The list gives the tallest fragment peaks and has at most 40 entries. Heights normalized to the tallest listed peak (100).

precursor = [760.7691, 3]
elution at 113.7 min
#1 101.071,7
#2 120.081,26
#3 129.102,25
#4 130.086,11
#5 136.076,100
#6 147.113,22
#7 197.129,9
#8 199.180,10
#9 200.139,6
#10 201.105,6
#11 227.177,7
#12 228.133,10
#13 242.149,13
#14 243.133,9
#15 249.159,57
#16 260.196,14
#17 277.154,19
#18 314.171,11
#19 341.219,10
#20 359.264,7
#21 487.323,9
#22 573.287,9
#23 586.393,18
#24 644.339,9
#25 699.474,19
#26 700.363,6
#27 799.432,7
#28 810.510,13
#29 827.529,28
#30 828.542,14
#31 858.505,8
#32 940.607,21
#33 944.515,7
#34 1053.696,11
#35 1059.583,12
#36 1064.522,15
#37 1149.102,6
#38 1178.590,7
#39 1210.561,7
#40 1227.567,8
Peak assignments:
147.113	y1
260.196	y2
359.264	y3
487.323	y4
586.393	y5
699.474	y6
827.529	y7
940.607	y8
1053.696	y9
277.154	b2
1064.522	b9
129.102	y1-18
130.086	y1-17
810.510	y7-17
1210.561	b10-17
249.159	a2
199.180	int(LI-28)
200.139	int(VQ-28)
227.177	int(LI)
228.133	int(VQ)
242.149	int(IQ)
341.219	int(QLV)
101.071	imm Q
136.076	imm Y
Putative IDs: {"YLTDDKLSQYLIQLVQVLK": "high, 99%"}
Calculated monoisotopic mass: 2279.2777 Da
Precursor error: +3.4 ppm
Intensity explained: 75%
Organism: Homo sapiens

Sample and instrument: The sample comes from Homo sapiens. Conditions of this sample: strain: VCaP; material: prostate cancer cell line. Proteolytic enzyme: trypsin. Peptides were fragmented with HCD and the spectra were recorded on Q Exactive Plus.